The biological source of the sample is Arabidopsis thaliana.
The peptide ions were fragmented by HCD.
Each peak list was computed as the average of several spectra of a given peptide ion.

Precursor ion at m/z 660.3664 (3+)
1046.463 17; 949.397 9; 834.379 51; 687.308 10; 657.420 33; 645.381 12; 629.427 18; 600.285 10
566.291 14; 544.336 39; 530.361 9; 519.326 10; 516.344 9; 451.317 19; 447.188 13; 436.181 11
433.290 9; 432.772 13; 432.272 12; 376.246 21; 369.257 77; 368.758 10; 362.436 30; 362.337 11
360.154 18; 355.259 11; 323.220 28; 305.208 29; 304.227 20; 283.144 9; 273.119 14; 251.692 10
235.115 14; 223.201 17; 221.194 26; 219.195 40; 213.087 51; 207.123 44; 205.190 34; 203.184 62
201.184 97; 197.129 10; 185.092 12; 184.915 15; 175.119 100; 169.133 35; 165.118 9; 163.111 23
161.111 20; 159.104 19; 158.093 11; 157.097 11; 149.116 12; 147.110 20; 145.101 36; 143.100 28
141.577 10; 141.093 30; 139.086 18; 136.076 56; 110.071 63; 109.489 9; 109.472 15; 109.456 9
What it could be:
- [+304.2054]-K[+304.2054]PVPDFSFYDR | 0.99
Formula: C79[13C]14H139N21[15N]2O24; Calculated monoisotopic mass: 1978.0774 Da; Share of listed intensity explained: 27%; Bonds covered: 7 of 10; Protein: Glucose-1-phosphate adenylyltransferase small subunit, chloroplastic (APS1, P55228); Location: 366-376; Protein's organism: Arabidopsis thaliana
Labelled peaks: 175.119: y1, 369.257: b1^2+, 136.076: immonium Y, 834.379: y6, 305.208: tag ion, 360.154: int PDF, 1046.463: y8, 273.119: y2-NH3, 447.188: int PDFS, 158.093: y1-NH3, 436.181: y3-NH3, 600.285: y4, 687.308: y5, 949.397: y7